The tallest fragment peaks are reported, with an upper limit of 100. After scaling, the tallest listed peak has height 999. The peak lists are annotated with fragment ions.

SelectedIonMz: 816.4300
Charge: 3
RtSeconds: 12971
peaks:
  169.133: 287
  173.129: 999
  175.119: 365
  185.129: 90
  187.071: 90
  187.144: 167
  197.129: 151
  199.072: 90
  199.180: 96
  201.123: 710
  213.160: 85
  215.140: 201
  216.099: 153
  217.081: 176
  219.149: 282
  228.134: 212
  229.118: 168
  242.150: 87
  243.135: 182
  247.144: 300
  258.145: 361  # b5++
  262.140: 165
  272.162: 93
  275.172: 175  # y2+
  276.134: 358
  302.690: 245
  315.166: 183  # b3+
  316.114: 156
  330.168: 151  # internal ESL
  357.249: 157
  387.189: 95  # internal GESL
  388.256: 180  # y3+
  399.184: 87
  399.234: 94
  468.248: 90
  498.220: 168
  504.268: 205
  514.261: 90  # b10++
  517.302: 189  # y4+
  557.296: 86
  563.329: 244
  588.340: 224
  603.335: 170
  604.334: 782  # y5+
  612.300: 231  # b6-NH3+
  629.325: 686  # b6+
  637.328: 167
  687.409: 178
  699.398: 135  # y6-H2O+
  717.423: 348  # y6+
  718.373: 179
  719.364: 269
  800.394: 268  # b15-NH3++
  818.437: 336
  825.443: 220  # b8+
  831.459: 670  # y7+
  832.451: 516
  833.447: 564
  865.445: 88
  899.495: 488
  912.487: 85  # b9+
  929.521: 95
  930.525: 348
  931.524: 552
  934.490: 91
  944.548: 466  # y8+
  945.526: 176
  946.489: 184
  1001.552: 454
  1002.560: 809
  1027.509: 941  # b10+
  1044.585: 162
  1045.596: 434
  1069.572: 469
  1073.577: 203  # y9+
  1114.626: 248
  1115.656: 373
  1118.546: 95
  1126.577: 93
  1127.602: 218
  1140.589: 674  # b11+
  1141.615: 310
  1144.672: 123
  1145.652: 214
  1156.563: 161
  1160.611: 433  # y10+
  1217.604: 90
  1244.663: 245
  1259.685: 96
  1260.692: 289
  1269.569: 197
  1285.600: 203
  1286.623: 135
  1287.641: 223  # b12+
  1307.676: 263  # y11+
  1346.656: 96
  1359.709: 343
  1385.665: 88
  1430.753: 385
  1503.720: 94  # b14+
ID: KGESLNPVSDLFSELNISEIQK
Est. probability: 99%
Close rivals: none close
PTMs: none
Elemental formula: C107H175N27O38
Theoretical neutral mass: 2446.2591 Da
Explained intensity: 31%
Protein's organism: Homo sapiens
Measured neutral mass: 2446.268 Da
Residues the ladder does not order: K1-E3, S4-L5, P7-V8, Q21-K22

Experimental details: Biological source: Homo sapiens. Experimental condition: strain: OVISE; material: cultured cells; genotype: ARID1A mutant with tet-inducible wild-type ARID1A; treatment: doxycycline (ARID1A induction); dose: 1 µg/ml; time: 96 h; medium: RPMI 1640 with 10% fetal calf serum. The protein sample was treated with trypsin for digestion. Precursors were fragmented using HCD.